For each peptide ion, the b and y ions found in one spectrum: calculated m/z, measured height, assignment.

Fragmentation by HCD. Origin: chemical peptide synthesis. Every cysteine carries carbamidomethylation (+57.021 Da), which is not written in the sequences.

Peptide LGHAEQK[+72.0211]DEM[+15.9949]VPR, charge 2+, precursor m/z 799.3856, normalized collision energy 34
175.119 21 y(1)
272.172 45 y(2)
308.172 100 b(3)
371.240 12 y(3)
379.209 42 b(4)
508.251 24 b(5)
518.276 6 y(4)
636.310 20 b(6)
647.318 20 y(5)
714.333 51 y(11)++
742.844 17 y(12)++
762.345 22 y(6)
836.426 9 b(7)
951.453 14 b(8)
962.461 20 y(7)
1080.496 7 b(9)
1090.520 21 y(8)
1219.562 48 y(9)
1290.599 55 y(10)
1326.599 6 b(11)

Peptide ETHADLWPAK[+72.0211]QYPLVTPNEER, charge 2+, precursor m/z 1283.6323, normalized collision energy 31
175.119 22 y(1)
304.162 10 y(2)
368.156 27 b(3)
439.194 25 b(4)
547.247 1 y(4)
554.221 51 b(5)
644.300 32 y(5)
667.305 95 b(6)
673.341 1 y(11)++
745.348 74 y(6)
844.416 5 y(7)
853.384 100 b(7)
857.444 7 y(14)++
950.484 2 y(15)++
957.500 2 y(8)
1021.474 6 b(9)
1054.553 34 y(9)
1217.616 6 y(10)
1221.590 4 b(10)
1345.675 5 y(11)
1349.648 4 b(11)
1512.712 4 b(12)
1545.791 9 y(12)
1713.881 64 y(14)
1821.917 1 b(15)
1899.960 9 y(15)

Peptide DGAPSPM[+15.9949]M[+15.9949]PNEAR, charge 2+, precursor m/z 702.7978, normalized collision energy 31
173.056 38 b(2)
175.119 11 y(1)
244.093 18 b(3)
246.156 13 y(2)
341.146 6 b(4)
367.169 2 y(6)++
375.199 1 y(3)
428.178 3 b(5)
440.686 3 y(7)++
489.213 100 y(8)++
532.729 6 y(9)++
581.255 54 y(10)++
586.294 30 y(5)
616.774 5 y(11)++
733.330 10 y(6)
880.365 4 y(7)
916.354 1 b(9)
977.418 12 y(8)
1064.450 4 y(9)
1161.503 8 y(10)

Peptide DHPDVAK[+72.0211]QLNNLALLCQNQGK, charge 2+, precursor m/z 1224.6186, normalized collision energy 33
147.113 11 y(1)
204.134 15 y(2)
253.093 100 b(2)
332.193 15 y(3)
446.236 35 y(4)
465.173 45 b(4)
564.241 29 b(5)
574.294 20 y(5)
635.278 37 b(6)
835.394 41 b(7)
963.453 34 b(8)
1076.537 19 b(9)
1304.623 23 b(11)
1417.707 25 b(12)
1488.744 23 b(13)

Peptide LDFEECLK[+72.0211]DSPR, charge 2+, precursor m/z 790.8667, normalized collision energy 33
175.119 17 y(1)
229.118 54 b(2)
272.172 41 y(2)
359.204 100 y(3)
376.187 22 b(3)
474.231 76 y(4)
505.229 14 b(4)
634.272 5 b(5)
674.347 85 y(5)
703.811 2 b(11)++
787.431 68 y(6)
1352.615 19 y(10)

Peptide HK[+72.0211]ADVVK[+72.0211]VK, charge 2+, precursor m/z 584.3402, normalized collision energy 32
147.113 97 y(1)
246.181 25 y(2)
312.161 11 b(5)++
338.182 100 b(2)
409.219 12 b(3)
446.297 21 y(3)
461.753 31 b(7)++
515.811 11 y(8)++
524.246 21 b(4)
545.366 12 y(4)
623.315 20 b(5)
644.434 4 y(5)
722.383 31 b(6)
759.461 14 y(6)
830.498 57 y(7)
922.499 30 b(7)
1021.568 7 b(8)
1030.614 42 y(8)

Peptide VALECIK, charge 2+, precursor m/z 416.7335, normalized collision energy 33
147.113 21 y(1)
171.113 48 b(2)
260.197 23 y(2)
284.197 1 b(3)
331.681 3 y(5)++
420.228 68 y(3)
549.270 56 y(4)
662.354 93 y(5)
733.391 100 y(6)

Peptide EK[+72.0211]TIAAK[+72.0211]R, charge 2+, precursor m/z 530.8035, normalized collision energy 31
175.119 25 y(1)
259.158 1 y(4)++
315.700 1 y(5)++
330.166 19 b(2)
366.224 1 y(6)++
375.235 10 y(2)
431.214 9 b(3)
446.272 35 y(3)
517.309 83 y(4)
544.298 1 b(4)
630.393 44 y(5)
731.441 100 y(6)

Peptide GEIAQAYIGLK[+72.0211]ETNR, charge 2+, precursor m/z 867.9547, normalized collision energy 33
175.119 100 y(1)
187.071 9 b(2)
300.155 16 b(3)
371.193 12 b(4)
390.210 6 y(3)
445.241 10 y(7)++
519.252 9 y(4)
719.368 8 y(5)
889.474 21 y(7)
1002.558 14 y(8)
1165.621 20 y(9)
1216.657 31 b(11)
1236.658 14 y(10)

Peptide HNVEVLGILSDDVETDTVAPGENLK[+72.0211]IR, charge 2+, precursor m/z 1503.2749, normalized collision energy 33
175.119 20 y(1)
252.109 100 b(2)
288.203 7 y(2)
351.178 38 b(3)
480.220 79 b(4)
488.319 9 y(3)
579.289 58 b(5)
601.403 6 y(4)
692.373 35 b(6)
715.446 15 y(5)
749.394 35 b(7)
862.478 39 b(8)
901.510 7 y(7)
975.562 17 b(9)
998.563 91 y(8)
1069.600 57 y(9)
1168.668 9 y(10)
1269.716 47 y(11)
1292.648 8 b(12)
1384.743 10 y(12)
1485.791 17 y(13)
1614.833 13 y(14)
1713.902 20 y(15)
1828.929 15 y(16)